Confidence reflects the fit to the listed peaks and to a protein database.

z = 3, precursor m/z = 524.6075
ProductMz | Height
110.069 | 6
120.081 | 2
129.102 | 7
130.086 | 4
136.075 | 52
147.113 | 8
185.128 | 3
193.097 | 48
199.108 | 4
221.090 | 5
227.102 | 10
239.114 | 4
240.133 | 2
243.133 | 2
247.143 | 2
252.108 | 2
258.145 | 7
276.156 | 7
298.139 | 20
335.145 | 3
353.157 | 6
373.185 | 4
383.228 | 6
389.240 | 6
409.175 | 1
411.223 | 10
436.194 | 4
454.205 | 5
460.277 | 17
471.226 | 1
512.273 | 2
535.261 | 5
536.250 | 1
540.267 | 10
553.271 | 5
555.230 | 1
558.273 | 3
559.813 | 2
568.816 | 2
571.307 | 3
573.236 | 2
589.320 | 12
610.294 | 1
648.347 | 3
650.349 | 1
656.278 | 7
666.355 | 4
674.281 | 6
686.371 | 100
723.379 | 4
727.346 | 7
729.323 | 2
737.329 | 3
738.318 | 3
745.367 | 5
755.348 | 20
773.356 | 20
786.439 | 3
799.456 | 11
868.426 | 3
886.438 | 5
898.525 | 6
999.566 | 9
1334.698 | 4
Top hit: GYTNHTVLPEALEK (confidence 99%)
PTMs: none
Elemental formula: C70H110N18O23
Theoretical neutral mass: 1570.7991 Da
Precursor error: +1.0 ppm
Cleavages seen: 11 of 13
Source protein: Alpha-1,4 glucan phosphorylase (SMACR_09126, A0A8S8ZGG3)
Location: 423-436
Organism: Sordaria macrospora
Termini: one end was not made by the enzyme
Stretches of unproven order: G1-Y2, T3-N4
Assignments: y1 +K = 147.113 | y2 +E = 276.156 | y3 +L = 389.240 | y4 +A = 460.277 | y5 +E = 589.320 | y6 +P = 686.371 | y7 +L = 799.456 | y8 +V = 898.525 | y9 +T = 999.566 | y10++ +H = 568.816 | b2 +GY = 221.090 | b5 +TNH = 573.236 | b6 +T = 674.281 | b7 +V = 773.356 | b8 +L = 886.438 | y1-H2O = 129.102 | y1-NH3 = 130.086 | y2-H2O = 258.145 | y5-H2O = 571.307 | y10-H2O++ = 559.813 | y12-NH3 = 1334.698 | b5-H2O = 555.230 | b6-H2O = 656.278 | b7-H2O = 755.348 | b8-H2O = 868.426 | a2 = 193.097 | int AL = 185.128 | int PE-CO = 199.108 | int PE = 227.102 | int HT = 239.114 | int LE = 243.133 | int NH = 252.108 | int PEA = 298.139 | int TNH-H2O = 335.145 | int TNH = 353.157 | int LPEA = 411.223 | int TNHT = 454.205 | int PEALE = 540.267 | imm H = 110.069 | imm Y = 136.075

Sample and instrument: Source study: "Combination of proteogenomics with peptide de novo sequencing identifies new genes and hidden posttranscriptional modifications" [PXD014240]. Sample organism: Sordaria macrospora. Experimental condition: strain: R19027 (wild type); genotype: wild type; genome: PRJNA391581; material: mycelium; time: 7 days; medium: BMM liquid medium; method: trypsin digestion, pH 8. Cleavage enzyme: trypsin.